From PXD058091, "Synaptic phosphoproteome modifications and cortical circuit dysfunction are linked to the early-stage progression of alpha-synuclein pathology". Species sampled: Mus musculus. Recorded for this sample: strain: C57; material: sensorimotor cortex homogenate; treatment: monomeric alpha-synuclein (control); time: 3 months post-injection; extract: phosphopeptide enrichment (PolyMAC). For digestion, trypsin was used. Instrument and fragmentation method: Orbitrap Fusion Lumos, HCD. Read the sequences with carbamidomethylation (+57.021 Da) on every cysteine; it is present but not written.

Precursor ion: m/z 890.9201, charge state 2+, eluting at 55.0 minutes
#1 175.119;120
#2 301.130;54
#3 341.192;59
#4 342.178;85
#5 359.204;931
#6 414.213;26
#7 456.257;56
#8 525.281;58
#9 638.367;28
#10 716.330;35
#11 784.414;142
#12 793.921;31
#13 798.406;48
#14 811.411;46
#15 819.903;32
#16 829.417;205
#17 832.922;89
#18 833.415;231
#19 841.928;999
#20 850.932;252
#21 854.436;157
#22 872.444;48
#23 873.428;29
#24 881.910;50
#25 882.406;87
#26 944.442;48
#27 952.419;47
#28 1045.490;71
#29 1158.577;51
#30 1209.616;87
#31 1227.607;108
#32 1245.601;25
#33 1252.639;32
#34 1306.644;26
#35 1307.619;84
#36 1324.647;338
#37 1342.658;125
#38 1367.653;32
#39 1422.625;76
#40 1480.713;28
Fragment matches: {"y1 +R": 175.119, "y3 +PS": 359.204, "y6 +NQD": 716.330, "y7 +L": 829.417, "y8 +D": 944.442, "y9 +T": 1045.490, "y10 +L": 1158.577, "y14²⁺": 833.415, "b4": 456.257, "b8": 952.419, "b11 +LNQ": 1307.619, "b12 +D": 1422.625, "y3-H2O": 341.192, "y3-NH3": 342.178, "y7-H2O": 811.411, "y11-H3PO4": 1227.607, "y14-H3PO4²⁺": 784.414, "b5-H3PO4": 525.281, "b6-H3PO4": 638.367, "b8-H3PO4": 854.436, "b11-H3PO4": 1209.616, "b12-H3PO4": 1324.647, "prec-H3PO4²⁺": 841.928, "prec-H2O²⁺": 881.910, "prec-NH3²⁺": 882.406}
Suggested sequence: DALRS(+79.97)LTDLNQDPSR, confident, 99%
Mods: phosphorylation on S5; Elemental formula: C69H118N23O30P; Monoisotopic mass: 1779.8153 Da; Intensity explained: 83%; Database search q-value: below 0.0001; Organism: Mus musculus; Measured neutral mass: 1779.826 Da; Order not shown by the fragments: A2-R4, N10-Q11, P13-S14